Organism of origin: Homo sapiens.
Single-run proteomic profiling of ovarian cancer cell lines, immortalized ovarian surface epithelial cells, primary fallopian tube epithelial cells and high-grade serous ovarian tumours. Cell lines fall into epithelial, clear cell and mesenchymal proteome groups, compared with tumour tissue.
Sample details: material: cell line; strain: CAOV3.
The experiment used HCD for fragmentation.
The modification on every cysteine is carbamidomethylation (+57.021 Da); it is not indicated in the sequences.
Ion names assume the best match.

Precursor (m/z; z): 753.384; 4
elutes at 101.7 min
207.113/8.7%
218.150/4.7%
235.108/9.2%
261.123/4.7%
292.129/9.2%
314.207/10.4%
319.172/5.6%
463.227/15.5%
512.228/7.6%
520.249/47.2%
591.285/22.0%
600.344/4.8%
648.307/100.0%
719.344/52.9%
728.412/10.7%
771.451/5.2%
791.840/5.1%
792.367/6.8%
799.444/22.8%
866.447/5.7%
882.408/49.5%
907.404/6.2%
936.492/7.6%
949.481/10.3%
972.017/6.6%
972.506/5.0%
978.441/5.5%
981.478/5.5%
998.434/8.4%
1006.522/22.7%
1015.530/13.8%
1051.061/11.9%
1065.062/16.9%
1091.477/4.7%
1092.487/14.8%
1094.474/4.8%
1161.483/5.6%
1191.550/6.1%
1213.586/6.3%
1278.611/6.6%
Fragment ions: 319.17 is y3 | 463.23 is y5 | 520.25 is y6 | 591.29 is y7 | 648.31 is y8 | 719.34 is y9 | 882.41 is y10 | 981.48 is y11 | 600.34 is b6 | 728.41 is b7 | 799.44 is b8 | 936.49 is b19++ | 972.02 is b20++ | 1015.53 is b21++ | 1065.06 is b22++ | 1006.52 is b21-H2O++ | 771.45 is a8 | 207.11 is YA-CO internal | 235.11 is YA internal | 292.13 is YGA internal
Rank 1: RSLGSVQAPSYGARPVSSAASVYAGAGGSGSR
Match probability: 90%
Modified residues: none | Chemical formula: C126H204N42O44 | Theoretical neutral mass: 3009.5017 Da | Backbone bonds with an ion: 13 of 31